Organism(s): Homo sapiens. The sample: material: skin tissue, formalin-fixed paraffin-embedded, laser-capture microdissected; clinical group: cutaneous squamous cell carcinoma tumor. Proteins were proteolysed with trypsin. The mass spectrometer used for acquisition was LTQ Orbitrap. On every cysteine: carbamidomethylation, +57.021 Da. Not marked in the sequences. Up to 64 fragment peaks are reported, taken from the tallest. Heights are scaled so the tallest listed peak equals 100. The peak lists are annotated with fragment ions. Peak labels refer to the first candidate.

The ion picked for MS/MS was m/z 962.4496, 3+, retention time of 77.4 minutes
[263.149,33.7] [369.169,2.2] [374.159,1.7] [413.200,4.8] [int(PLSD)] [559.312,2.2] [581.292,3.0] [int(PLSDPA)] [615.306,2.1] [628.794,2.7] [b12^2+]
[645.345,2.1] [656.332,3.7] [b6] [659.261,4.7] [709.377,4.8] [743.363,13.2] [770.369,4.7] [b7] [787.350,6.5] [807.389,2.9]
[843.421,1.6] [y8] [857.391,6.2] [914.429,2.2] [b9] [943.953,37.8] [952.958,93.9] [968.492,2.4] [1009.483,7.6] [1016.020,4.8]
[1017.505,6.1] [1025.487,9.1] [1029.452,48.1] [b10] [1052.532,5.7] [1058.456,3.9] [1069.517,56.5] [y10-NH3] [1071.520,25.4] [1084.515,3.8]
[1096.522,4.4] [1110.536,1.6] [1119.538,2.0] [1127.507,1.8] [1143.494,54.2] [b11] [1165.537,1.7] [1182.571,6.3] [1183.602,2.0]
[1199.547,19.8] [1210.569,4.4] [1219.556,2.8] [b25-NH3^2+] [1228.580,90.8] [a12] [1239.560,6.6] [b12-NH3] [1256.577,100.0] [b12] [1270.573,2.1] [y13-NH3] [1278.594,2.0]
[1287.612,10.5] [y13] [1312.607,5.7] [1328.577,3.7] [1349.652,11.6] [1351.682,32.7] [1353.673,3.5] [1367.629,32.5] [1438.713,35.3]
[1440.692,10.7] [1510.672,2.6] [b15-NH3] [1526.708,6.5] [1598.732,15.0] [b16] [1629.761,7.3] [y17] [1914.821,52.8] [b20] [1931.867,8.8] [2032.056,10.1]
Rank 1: VVGDRENGSDNLPSSAGSGDKPLSDPAPF
Estimated probability: 90%
PTMs: none; Elemental formula: C121H189N35O47; Calculated monoisotopic mass: 2884.3475 Da; Precursor error: -7.1 ppm; Bonds covered: 9 of 28; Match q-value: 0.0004; Measured neutral mass: 2884.327 Da; Residues the ladder does not order: V1-E6, G8-S9, P13-A16, G17-D20, P22-F29